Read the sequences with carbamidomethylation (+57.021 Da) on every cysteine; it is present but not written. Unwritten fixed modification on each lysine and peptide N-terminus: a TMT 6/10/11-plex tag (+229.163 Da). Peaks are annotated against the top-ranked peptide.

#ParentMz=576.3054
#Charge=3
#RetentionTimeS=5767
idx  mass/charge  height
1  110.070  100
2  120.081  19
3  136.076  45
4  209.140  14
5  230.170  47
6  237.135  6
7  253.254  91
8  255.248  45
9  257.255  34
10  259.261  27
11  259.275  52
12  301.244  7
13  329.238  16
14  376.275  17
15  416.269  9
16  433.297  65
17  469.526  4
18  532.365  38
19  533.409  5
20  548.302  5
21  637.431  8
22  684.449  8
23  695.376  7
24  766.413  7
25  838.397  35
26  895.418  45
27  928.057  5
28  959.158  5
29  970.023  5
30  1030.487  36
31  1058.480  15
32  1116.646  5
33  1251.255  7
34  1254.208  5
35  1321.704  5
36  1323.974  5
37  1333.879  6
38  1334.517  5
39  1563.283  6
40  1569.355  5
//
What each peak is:
376.275,y1 +K
433.297,y2 +G
532.365,y3 +V
329.238,b1 +V
416.269,b2 +S
838.397,b5 +CFD
895.418,b6 +G
1058.480,b7 +Y
301.244,a1
548.302,a3
1030.487,a7
209.140,internal-HV-CO
237.135,internal-HV
110.070,H immonium
120.081,F immonium
136.076,Y immonium
230.170,tag ion
Suggested sequence: VSCFDGYHVGK
Conf.: 99%
Other contenders: none close
Modifications: only the fixed ones | Elemental formula: C72[13C]8H121N17[15N]2O21S | Theoretical neutral mass: 1725.8914 Da | Matched intensity: 59% | Backbone bonds with an ion: 8 of 10 | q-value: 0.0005 | Source protein: Uncharacterized protein (MGAL_10B016072, A0A8B6FQ26) | Location: 81-91 | Taxon: Mytilus galloprovincialis | Measured neutral mass: 1725.894 Da

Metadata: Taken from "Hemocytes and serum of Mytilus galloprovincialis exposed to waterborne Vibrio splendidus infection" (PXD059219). Derived from Mytilus galloprovincialis. Recorded for this sample: run type: fraction series; material: hemocytes; tmt mix: 5 control and 5 Vibrio splendidus infected pools; fraction: high pH fraction 6. The protein sample was treated with trypsin for digestion. Measurements were performed with LTQ Orbitrap Elite as the instrument.